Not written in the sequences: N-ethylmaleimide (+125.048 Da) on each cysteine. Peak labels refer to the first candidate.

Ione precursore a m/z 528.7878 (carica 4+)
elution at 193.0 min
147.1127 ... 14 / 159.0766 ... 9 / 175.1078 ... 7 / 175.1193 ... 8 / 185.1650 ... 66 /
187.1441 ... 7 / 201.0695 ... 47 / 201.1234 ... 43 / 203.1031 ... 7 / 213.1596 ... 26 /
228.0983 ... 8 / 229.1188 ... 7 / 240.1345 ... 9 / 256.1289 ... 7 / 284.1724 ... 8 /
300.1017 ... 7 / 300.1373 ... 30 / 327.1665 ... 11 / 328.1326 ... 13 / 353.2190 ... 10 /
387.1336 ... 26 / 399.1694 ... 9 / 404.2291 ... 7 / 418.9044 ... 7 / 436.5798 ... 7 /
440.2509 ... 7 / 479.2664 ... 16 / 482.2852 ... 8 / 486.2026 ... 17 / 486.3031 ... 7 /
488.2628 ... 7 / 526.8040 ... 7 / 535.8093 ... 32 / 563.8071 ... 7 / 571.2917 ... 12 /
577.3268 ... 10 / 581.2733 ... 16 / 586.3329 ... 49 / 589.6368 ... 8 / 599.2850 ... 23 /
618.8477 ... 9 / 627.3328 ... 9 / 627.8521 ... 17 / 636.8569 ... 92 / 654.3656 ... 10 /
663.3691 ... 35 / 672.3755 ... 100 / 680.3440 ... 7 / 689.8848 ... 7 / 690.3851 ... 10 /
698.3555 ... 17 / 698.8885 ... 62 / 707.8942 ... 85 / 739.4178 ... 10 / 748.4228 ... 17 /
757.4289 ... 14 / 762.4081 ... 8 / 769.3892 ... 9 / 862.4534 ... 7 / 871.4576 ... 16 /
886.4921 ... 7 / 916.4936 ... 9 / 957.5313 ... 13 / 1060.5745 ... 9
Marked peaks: 147.1127 -> y(1), 159.0766 -> internal SA, 175.1078 -> internal TT-28, 185.1650 -> a(2), 203.1031 -> internal TT, 213.1596 -> b(2), 284.1724 -> y(2), 300.1017 -> internal AC, 300.1373 -> internal CV-28, 328.1326 -> internal CV, 353.2190 -> b(4)-18, 387.1336 -> internal SAC, 399.1694 -> internal ACV, 479.2664 -> y(8)(2+), 486.2026 -> internal VSAC, 488.2628 -> y(4), 526.8040 -> y(9)-18(2+), 535.8093 -> y(9)(2+), 571.2917 -> a(5), 577.3268 -> y(10)-18(2+), 581.2733 -> b(5)-18, 586.3329 -> y(10)(2+), 599.2850 -> b(5), 627.8521 -> y(11)-18(2+), 636.8569 -> y(11)(2+), 663.3691 -> y(12)-18(2+), 672.3755 -> y(12)(2+), 680.3440 -> b(6)-18, 698.3555 -> b(6), 698.8885 -> y(13)-18(2+), 707.8942 -> y(13)(2+), 739.4178 -> b(14)-18(2+), 748.4228 -> b(14)(2+), 757.4289 -> y(14)(2+), 769.3892 -> b(7), 862.4534 -> y(15)-18(2+), 871.4576 -> y(15)(2+), 886.4921 -> y(7), 957.5313 -> y(8)
Top candidate: IVSACVAATTLALREFGHK
Posterior probability: 99%
Calculated mass: 2111.1197 Da
Precursor error: +1.1 ppm
Matched intensity: 77%
Cleavages seen: 14 of 18
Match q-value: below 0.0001
Precursor neutral mass: 2111.122 Da

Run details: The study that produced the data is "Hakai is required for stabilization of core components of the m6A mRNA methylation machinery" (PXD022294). The analysed material came from Drosophila melanogaster. Sample conditions: strain: S2R+; material: cells; genotype: control knockdown (lacZ dsRNA). Proteins were subjected to digestion with trypsin. Recorded with HCD fragmentation (instrument: Q Exactive Plus).